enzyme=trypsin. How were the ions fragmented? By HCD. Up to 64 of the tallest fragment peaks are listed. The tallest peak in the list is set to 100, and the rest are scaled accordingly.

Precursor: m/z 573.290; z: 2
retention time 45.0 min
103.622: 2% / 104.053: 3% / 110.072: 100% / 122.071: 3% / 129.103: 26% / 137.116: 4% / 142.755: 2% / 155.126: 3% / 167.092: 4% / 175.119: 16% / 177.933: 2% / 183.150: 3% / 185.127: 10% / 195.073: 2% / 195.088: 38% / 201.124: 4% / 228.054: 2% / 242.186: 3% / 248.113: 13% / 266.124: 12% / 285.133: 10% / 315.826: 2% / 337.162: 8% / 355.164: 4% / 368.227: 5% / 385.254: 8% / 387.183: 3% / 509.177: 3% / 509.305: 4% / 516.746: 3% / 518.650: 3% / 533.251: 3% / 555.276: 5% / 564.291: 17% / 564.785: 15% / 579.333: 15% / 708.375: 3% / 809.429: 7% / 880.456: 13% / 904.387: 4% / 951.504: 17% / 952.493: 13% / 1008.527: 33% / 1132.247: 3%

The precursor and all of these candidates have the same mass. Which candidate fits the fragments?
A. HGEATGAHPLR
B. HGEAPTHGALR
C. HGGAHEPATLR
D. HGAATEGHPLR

Candidate D. In terms of matched b and y ions, the counts are 5 for A, 4 for B, 4 for C and 11 for D.

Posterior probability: 0.90
Peak annotations:
imm(H): 110.07
a2+: 167.09
y1+: 175.12
b2+: 195.09
b3-H2O+: 248.11
b3+: 266.12
b4+: 337.16
y3-NH3+: 368.23
y3+: 385.25
precursor-H2O++: 564.29
precursor-NH3++: 564.79
y5+: 579.33
y6+: 708.38
y7+: 809.43
y8+: 880.46
y9+: 951.50
y10+: 1008.53